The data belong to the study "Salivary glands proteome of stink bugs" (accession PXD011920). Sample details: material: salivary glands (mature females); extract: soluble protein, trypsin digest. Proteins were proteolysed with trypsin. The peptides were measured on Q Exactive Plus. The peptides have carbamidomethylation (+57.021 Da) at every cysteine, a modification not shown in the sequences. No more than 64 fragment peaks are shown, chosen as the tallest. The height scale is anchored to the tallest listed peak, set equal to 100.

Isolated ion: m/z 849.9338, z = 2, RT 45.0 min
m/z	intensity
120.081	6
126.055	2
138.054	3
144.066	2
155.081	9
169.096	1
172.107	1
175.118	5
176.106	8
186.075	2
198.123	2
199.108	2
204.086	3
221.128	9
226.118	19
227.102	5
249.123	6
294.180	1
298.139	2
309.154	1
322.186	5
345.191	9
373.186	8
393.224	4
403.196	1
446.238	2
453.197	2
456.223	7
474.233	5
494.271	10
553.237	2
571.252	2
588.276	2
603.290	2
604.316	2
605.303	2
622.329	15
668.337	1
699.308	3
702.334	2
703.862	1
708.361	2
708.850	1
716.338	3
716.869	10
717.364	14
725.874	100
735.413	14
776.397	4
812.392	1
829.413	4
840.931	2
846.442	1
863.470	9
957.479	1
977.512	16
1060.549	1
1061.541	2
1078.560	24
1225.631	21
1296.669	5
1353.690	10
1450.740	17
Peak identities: 175.118 [y1 +R], 322.186 [y2 +F], 393.224 [y3 +A], 494.271 [y4 +T], 622.329 [y5 +Q], 735.413 [y6 +I], 863.470 [y7 +Q], 977.512 [y8 +N], 1078.560 [y9 +T], 1225.631 [y10 +F], 1296.669 [y11 +A], 1353.690 [y12 +G], 1450.740 [y13 +P], 725.874 [y13 2+], 776.397 [y14 2+ +T], 249.123 [b2 +FT], 403.196 [b4 +PG], 474.233 [b5 +A], 604.316 [y5-H2O], 605.303 [y5-NH3], 846.442 [y7-NH3], 1060.549 [y9-H2O], 1061.541 [y9-NH3], 668.337 [y12-H2O 2+], 716.869 [y13-H2O 2+], 717.364 [y13-NH3 2+], 456.223 [b5-H2O], 603.290 [b6-H2O], 221.128 [a2], 446.238 [a5], 840.931 [p-H2O 2+], 155.081 [int. PG], 199.108 [int. TP], 226.118 [int. PGA], 373.186 [int. PGAF], 588.276 [int. PGAFTN], 120.081 [F immonium]
Peptide: FTPGAFTNQIQTAFR (very strong, 99%)
Molecular formula: C78H115N21O22; Calculated mass: 1697.8526 Da; Intensity explained: 85%; Cleavages seen: 14 of 14; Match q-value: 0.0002; Order not shown by the fragments: none